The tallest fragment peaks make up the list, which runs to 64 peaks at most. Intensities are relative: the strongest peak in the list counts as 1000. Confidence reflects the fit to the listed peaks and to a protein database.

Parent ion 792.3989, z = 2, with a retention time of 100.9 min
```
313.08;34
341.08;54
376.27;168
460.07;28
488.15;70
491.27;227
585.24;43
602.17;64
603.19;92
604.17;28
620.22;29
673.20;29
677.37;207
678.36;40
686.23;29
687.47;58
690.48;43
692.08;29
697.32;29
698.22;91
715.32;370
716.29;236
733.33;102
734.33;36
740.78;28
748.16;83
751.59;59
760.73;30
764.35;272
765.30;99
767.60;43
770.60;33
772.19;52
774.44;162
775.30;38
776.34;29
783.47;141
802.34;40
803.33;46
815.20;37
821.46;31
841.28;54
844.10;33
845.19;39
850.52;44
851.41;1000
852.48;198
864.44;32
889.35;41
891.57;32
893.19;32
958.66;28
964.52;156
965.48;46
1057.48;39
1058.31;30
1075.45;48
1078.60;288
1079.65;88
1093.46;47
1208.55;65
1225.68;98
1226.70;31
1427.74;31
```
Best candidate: EGTAFNISSWDK(+229.16)
Confidence in the match: 0.99
Next best: none in contention
Chemical formula: C68[13C]4H107N16[15N]O23
Calculated monoisotopic mass: 1582.7830 Da
Precursor error: +0.1 ppm
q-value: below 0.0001
Protein match: Protein PRRC2B (PRRC2B, Q5JSZ5)
Protein's organism: Homo sapiens
Ion assignments: b4-H2O 341.08; y1 376.27; b5-H2O 488.15; y2 491.27; b6-H2O 602.17; b6-NH3 603.19; b6-NH3 iso1 604.17; b6 620.22; y3 677.37; y3 iso1 678.36; b7-H2O 715.32; b7 733.33; b7 iso1 734.33; y4 764.35; y4 iso1 765.30; precursor-H2O++ 783.47; b8-H2O 802.34; b8-NH3 803.33; y5 851.41; y5 iso1 852.48; b9-H2O 889.35; y6 964.52; y6 iso1 965.48; b10-H2O 1075.45; y7 1078.60; y7 iso1 1079.65; b10 1093.46; b11 1208.55; y8 1225.68; y8 iso1 1226.70

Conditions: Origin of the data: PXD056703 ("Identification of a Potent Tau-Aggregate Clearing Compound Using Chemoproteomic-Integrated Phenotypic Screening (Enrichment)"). The sample comes from Homo sapiens. Sample conditions: strain: SH-SY5Y; material: cell lysate; extract: streptavidin enrichment of probe-labelled proteins. Digestion: trypsin. Fragmentation was carried out by CID, with Orbitrap Fusion Lumos as the instrument. Fragment masses are of low resolution, good to about 0.5 m/z.